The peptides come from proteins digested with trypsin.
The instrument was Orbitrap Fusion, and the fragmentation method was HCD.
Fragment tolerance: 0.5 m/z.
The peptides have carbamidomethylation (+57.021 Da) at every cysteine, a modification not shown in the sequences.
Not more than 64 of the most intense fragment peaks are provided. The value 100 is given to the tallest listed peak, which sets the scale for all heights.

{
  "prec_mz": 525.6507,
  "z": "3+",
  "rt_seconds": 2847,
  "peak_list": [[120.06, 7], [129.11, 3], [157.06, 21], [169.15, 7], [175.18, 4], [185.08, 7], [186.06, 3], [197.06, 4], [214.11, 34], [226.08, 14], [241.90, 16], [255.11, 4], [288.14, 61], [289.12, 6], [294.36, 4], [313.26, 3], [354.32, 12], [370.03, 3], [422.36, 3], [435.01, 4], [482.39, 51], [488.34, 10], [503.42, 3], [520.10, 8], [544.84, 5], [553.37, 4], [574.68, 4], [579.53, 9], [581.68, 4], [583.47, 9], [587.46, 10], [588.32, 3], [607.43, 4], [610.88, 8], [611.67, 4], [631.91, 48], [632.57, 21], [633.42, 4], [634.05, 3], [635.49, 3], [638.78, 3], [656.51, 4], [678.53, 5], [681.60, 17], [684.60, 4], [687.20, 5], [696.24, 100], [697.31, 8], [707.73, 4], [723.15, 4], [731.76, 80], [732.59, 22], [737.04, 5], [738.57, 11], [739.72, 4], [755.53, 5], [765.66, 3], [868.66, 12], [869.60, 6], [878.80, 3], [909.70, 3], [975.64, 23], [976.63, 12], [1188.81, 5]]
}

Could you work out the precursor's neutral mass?
Result 1573.930 Da; calc: (m/z − 1.00728) × 3.

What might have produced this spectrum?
{"IAGLDRIEPKPLPR": 0.99}

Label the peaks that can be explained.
{"a(2) or y(1)-H2O": 157.06, "y(1)": 175.18, "b(2)": 185.08, "a(3)": 214.11, "y(4)++": 241.90, "y(6)++": 354.32, "b(8)++": 435.01, "y(4)": 482.39, "y(13)+++": 488.34, "parent-H2O+++": 520.10, "y(9)++": 553.37, "y(10)++": 610.88, "y(12)++": 696.24, "y(6)": 707.73, "y(13)++": 731.76, "b(8)": 868.66, "b(8) 13C": 869.60}

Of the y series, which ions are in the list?
y1, y4, y6, y9, y10, y12 and y13.

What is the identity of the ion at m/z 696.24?
You are looking at y(12)++ at m/z 696.24, which corresponds to the last 12 residues (GLDRIEPKPLPR), charge 2+.

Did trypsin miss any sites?
Cleavage did not occur after R6; the total is 1.

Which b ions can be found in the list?
b2 and b8.